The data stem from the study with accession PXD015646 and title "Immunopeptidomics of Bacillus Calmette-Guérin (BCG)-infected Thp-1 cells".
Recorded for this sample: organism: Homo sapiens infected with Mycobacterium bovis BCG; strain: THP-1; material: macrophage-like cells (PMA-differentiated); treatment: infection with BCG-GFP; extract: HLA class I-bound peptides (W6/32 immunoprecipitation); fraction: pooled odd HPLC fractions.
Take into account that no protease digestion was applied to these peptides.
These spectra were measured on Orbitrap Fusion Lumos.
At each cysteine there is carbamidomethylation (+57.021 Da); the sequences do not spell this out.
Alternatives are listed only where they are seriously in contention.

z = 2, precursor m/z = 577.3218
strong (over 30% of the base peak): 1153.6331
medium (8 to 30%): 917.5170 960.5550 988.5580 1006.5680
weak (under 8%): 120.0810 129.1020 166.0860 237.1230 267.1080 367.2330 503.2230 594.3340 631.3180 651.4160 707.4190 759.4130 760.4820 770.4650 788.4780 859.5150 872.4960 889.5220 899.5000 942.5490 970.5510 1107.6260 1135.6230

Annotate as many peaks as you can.
166.0860,y1
237.1230,y2
503.2230,y4
631.3180,y5
759.4130,y6
872.4960,y7
651.4160,b6
788.4780,b7
917.5170,b8
988.5580,b9
770.4650,b7-H2O
899.5000,b8-H2O
970.5510,b9-H2O
760.4820,a7
889.5220,a8
960.5550,a9
1153.6331,precursor
120.0810,imm. F

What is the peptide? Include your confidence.
(pyro)-QGLLKKHEAF
Chance of being right: 0.99
Also possible: none in contention

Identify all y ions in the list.
y1, y2, y4, y5, y6 and y7.